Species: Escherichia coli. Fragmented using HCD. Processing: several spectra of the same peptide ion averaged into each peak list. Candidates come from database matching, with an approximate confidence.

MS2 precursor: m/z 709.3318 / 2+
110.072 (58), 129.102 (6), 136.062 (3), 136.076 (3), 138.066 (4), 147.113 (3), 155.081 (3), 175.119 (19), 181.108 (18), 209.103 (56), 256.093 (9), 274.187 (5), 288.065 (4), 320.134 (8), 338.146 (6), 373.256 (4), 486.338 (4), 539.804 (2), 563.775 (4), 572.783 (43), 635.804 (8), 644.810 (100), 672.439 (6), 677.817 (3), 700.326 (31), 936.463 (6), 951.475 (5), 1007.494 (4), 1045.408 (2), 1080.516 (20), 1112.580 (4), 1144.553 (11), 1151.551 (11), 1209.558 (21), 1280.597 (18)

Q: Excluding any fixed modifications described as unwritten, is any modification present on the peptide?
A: Yes; glutathionylation on C4.

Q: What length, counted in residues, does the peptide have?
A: Residue count: 10.

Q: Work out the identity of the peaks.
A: 175.119: y1 +R, 274.187: y2 +V, 373.256: y3 +V, 486.338: y4 +L, 672.439: y6 +SV, 1080.516: y7 +C[Glutathione], 1209.558: y8 +E, 1280.597: y9 +A, 209.103: b2 +HA, 338.146: b3 +E, 1045.408: b7, 320.134: b3-H2O, 181.108: a2, 700.326: parent-H2O++, 110.072: imm. H

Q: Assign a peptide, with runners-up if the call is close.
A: HAEC[Glutathione]SVLVVR (prob. 99%)

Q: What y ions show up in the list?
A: y1, y2, y3, y4, y6, y7, y8 and y9.

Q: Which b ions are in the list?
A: b2, b3 and b7.

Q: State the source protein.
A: Universal stress protein F (uspF, P37903), residues 135 to 144.